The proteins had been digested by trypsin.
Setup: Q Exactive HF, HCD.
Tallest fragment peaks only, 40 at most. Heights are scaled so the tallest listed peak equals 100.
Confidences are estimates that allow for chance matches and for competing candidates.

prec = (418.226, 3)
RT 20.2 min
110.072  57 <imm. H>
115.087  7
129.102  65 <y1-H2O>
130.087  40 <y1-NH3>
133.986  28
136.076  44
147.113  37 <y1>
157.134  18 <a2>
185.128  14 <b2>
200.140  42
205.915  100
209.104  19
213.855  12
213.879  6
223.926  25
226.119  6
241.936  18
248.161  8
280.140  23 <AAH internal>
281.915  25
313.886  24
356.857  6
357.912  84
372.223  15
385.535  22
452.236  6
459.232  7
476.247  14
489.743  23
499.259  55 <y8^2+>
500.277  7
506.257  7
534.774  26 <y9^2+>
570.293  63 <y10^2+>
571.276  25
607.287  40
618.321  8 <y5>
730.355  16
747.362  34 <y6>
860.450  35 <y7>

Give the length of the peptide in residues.
A total of 11 residues.

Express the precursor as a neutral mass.
Evaluating 3 × (m/z − 1.00728) gives 1251.656 Da.

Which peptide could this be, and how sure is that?
LAAHLEEERGK
Confidence in the match: 0.99
Close rivals: none close